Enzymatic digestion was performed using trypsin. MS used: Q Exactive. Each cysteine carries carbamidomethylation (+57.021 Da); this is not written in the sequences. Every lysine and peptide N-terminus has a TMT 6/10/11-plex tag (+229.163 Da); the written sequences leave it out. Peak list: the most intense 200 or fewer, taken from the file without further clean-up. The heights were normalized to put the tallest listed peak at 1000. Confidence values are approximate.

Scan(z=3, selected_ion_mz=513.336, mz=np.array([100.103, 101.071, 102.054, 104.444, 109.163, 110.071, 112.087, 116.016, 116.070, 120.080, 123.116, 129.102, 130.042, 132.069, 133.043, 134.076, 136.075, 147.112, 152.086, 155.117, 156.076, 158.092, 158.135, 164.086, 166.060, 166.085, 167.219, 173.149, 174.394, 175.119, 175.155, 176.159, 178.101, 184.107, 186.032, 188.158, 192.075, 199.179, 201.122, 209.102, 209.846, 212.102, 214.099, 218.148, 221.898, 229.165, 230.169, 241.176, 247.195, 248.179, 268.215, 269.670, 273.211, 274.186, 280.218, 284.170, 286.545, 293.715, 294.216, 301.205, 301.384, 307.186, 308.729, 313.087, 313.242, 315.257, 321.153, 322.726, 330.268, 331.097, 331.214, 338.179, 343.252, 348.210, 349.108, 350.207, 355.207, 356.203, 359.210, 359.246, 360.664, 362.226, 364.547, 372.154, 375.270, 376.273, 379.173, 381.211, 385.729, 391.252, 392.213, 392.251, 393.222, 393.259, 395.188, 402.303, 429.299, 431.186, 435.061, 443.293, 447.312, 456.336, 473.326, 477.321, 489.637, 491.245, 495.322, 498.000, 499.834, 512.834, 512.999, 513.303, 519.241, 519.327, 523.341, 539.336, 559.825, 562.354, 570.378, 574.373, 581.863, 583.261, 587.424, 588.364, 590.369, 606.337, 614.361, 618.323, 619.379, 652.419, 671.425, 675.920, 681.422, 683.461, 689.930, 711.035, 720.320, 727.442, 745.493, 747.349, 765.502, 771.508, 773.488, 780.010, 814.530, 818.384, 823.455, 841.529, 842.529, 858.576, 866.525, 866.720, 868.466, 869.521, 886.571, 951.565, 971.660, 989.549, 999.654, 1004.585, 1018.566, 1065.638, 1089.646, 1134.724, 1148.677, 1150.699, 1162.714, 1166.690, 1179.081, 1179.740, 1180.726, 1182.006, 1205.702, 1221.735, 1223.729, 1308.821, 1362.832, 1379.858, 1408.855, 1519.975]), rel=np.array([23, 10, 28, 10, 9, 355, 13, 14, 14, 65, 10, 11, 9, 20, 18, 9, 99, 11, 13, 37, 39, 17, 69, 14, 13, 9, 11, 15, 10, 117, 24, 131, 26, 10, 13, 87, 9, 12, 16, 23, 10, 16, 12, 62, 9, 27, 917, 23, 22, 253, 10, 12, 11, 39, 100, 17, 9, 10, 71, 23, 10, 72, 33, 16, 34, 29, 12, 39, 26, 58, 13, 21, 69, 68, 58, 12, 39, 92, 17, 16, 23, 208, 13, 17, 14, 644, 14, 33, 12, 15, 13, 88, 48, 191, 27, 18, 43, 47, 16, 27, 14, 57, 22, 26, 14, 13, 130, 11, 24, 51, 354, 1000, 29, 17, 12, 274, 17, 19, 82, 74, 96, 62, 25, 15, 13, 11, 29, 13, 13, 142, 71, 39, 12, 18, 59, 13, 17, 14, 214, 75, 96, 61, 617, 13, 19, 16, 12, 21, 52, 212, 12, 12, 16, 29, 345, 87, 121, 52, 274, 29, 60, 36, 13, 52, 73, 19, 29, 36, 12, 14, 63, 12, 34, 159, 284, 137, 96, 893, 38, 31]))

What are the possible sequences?
1. KGELLYK (very high)

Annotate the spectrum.
376.273 = y1 | 539.336 = y2 | 652.419 = y3 | 765.502 = y4 | 951.565 = y6 | 587.424 = b1 | 294.216 = b1 2+ | 322.726 = b2 2+ | 773.488 = b3 | 886.571 = b4 | 999.654 = b5 | 1162.714 = b6 | 581.863 = b6 2+ | 359.246 = y1-NH3 | 745.493 = a3 | 858.576 = a4 | 971.660 = a5 | 1134.724 = a6 | 102.054 = immonium E | 136.075 = immonium Y | 230.169 = cleaved tag

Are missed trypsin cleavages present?
After K1; 1 in total.

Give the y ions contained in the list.
y1, y2, y3, y4 and y6.

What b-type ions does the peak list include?
b1, b2, b3, b4, b5 and b6.